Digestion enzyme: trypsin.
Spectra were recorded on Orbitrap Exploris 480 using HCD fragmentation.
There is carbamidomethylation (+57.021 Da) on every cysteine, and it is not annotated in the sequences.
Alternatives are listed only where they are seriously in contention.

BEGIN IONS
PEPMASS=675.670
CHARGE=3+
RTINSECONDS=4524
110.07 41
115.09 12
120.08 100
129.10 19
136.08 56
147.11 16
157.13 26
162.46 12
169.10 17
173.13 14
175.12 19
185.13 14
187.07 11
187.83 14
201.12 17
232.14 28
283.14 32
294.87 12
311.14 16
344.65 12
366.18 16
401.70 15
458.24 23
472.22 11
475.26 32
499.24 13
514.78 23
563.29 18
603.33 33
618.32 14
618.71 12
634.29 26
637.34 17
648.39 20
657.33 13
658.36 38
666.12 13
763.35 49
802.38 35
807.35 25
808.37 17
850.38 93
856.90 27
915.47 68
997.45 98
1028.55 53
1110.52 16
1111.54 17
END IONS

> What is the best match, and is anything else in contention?
DNHGPLPALLFSCQSGVGR
Assignment confidence: 0.99
Runners-up: -

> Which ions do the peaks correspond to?
120.08 = immonium F, 997.45 = y9+, 850.38 = y8+, 915.47 = b9+, 1028.55 = b10+, 763.35 = y7+, 110.07 = immonium H, 802.38 = b8+, 603.33 = y6+, 475.26 = y5+, 232.14 = y2+, 157.13 = int. AL-CO, 634.29 = b6+, 458.24 = b9++, 514.78 = b10++, 175.12 = y1+, 169.10 = int. PA, 366.18 = b7++, 1110.52 = y10+, 401.70 = b8++, 185.13 = int. AL

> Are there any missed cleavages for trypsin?
No site was missed.

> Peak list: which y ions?
y1, y2, y5, y6, y7, y8, y9 and y10.